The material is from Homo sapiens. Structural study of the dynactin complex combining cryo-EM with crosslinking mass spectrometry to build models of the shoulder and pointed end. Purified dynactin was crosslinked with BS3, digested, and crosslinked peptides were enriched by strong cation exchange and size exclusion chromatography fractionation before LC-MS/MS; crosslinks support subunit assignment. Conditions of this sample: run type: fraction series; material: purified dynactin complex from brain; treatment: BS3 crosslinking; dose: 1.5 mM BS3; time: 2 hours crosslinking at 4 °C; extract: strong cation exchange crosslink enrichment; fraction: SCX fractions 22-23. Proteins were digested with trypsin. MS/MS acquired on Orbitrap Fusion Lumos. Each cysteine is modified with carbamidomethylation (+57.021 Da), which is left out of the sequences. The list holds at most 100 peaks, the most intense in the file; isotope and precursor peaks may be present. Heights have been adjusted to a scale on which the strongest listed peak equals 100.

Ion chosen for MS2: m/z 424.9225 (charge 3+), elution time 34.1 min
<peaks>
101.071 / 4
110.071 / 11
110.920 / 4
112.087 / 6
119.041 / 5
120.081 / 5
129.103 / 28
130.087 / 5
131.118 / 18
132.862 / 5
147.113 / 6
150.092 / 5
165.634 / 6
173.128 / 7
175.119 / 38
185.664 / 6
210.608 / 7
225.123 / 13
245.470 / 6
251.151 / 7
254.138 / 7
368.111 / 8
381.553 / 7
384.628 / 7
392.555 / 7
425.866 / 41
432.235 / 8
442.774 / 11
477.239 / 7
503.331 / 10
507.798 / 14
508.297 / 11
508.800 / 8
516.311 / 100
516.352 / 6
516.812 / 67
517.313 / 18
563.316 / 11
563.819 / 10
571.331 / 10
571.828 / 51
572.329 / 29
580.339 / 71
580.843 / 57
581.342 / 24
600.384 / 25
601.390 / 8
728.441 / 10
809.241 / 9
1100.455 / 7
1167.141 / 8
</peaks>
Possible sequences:
#1 LQFRQPSLKR (confident, 99%)
Mods: none
Calculated mass: 1271.7462 Da
Share of listed intensity explained: 70%
Bonds covered: 7 of 9
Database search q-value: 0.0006
Protein match: 26S proteasome non-ATPase regulatory subunit 3 (PSMD3, O43242)
Peak labels: 101.07 is immonium Q | 112.09 is immonium R-NH3 | 120.08 is immonium F | 175.12 is y1 | 225.12 is b2-NH3 | 432.24 is int QFR | 442.77 is y7²⁺ | 503.33 is y4 | 507.80 is y8-NH3²⁺ | 508.30 is y8-NH3²⁺ iso1 | 508.80 is y8-NH3²⁺ iso2 | 516.31 is y8²⁺ | 516.81 is y8²⁺ iso1 | 517.31 is y8²⁺ iso2 | 571.33 is y9-H2O²⁺ | 571.83 is y9-NH3²⁺ | 572.33 is y9-NH3²⁺ iso1 | 580.34 is y9²⁺ | 580.84 is y9²⁺ iso1 | 581.34 is y9²⁺ iso2 | 600.38 is y5 | 601.39 is y5 iso1 | 728.44 is y6